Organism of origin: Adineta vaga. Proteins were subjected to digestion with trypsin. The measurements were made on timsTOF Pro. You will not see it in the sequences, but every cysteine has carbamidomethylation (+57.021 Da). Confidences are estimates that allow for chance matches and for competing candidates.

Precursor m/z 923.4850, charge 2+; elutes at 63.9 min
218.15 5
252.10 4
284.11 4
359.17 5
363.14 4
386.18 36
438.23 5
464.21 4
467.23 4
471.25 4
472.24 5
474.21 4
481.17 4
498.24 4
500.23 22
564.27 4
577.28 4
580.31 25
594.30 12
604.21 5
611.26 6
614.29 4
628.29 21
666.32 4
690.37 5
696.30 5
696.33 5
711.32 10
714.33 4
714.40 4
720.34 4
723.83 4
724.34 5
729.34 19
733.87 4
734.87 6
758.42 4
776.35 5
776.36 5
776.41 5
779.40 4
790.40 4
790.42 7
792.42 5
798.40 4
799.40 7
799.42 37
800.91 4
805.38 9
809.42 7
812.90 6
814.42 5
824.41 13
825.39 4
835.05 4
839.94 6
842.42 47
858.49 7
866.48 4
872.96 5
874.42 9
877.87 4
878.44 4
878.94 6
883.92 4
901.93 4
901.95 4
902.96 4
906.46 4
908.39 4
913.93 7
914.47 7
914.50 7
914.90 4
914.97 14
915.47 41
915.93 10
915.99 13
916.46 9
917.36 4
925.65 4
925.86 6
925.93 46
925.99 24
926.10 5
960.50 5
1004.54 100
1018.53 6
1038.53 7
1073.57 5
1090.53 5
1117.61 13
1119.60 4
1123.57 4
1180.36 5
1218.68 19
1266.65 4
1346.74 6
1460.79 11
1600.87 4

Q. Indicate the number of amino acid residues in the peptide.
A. Residues: 15.

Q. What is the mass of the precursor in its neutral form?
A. The expression (m/z − 1.00728) × 2 evaluates to 1844.955 Da.

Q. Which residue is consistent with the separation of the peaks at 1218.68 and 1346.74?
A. With a residue mass of 128.06, glutamine (Q) matches the gap of 128.06.

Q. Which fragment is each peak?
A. 386.18: b3, 467.23: y3, 500.23: b4, 580.31: y4, 611.26: b5-NH3, 628.29: b5, 690.37: b12++, 711.32: b6-H2O, 729.34: b6, 790.40: y6-H2O, 790.42: y13-H2O++, 799.42: y13++, 814.42: a7, 824.41: b7-H2O, 825.39: b7-NH3, 842.42: b7, 872.96: y14++, 914.47: precursor-H2O++, 914.97: precursor-NH3++, 1004.54: y8, 1038.53: b9, 1218.68: y10, 1266.65: b11, 1346.74: y11, 1460.79: y12

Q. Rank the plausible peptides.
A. {"TFHNQTIPVLDLYER": "secure"}

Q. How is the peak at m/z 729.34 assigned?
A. m/z 729.34 = b6; the first 6 residues (TFHNQT), charge 1+.

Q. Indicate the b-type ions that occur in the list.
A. b3, b4, b5, b6, b7, b9, b11 and b12.

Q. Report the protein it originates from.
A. adenylate kinase (XAT740_LOCUS35678, A0A815MU94, Adineta ricciae), residues 932 to 946; it is shared, with other genes numbering 2.